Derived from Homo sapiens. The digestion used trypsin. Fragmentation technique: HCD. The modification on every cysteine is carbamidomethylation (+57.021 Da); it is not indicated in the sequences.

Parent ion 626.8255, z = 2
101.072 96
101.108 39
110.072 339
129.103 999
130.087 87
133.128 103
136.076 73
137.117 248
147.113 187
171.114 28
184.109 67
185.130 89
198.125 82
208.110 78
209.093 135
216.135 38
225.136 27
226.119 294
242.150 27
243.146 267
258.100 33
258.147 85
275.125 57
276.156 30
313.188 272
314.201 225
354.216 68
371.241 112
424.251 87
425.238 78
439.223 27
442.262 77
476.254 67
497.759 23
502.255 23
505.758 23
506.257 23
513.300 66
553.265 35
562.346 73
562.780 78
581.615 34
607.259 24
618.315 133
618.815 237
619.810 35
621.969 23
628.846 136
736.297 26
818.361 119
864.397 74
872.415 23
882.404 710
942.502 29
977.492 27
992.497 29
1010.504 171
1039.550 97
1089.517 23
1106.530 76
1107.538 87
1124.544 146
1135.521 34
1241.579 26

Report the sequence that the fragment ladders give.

The neutral mass of the precursor (m/z 626.8255, 2+) is 1251.636 Da.

y series | from C-terminus | start H2O + H+ (19.018):
y1 147.113: +128.095 = K
y2 276.156: +129.043 = E
y3 439.223: +163.067 = Y
y4 553.265: +114.042 = N
y ion 882.404: +329.139 = a gap (residues unknown)
y ion 1010.504: +128.100 = K
y ion 1124.544: +114.040 = N
From the last y ion to the whole peptide (MH+): 128.10 = K

b series (read from the N-terminus; start 1.007, a proton):
b2 243.146: +242.139 = a gap consistent with E + L/I, or K + N
b3 371.241: +128.095 = K
b ion 977.492: +606.251 = a gap (residues unknown)
b ion 1106.530: +129.038 = E
Interval from the last b ion to the full peptide (MH+ less H2O): 128.10 = K

These singly charged ions give only part of the sequence: KNK{329.139}NYEK.

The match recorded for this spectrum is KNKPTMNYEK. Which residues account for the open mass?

329.139: PTM, 329.141 by calculation
Its calculated mass is 1251.628 Da, and the precursor gives 1251.636.

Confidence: 0.99
Annotation:
m/z 101.108: a1
m/z 129.103: y1-18
m/z 130.087: y1-17
m/z 136.076: Imm-Y
m/z 147.113: y1
m/z 225.136: b2-18
m/z 226.119: b2-17
m/z 243.146: b2
m/z 258.147: y2-18
m/z 276.156: y2
m/z 354.216: b3-17
m/z 371.241: b3
m/z 439.223: y3
m/z 505.758: y8^2
m/z 506.257: y8^2+i
m/z 553.265: y4
m/z 562.780: y9^2
m/z 607.259: internal-PTMNY
m/z 618.315: precursor-17^2
m/z 736.297: internal-PTMNYE
m/z 864.397: y7-18
m/z 882.404: y7
m/z 977.492: b8
m/z 992.497: y8-18
m/z 1010.504: y8
m/z 1089.517: b9-17
m/z 1106.530: b9
m/z 1107.538: b9+i
m/z 1124.544: y9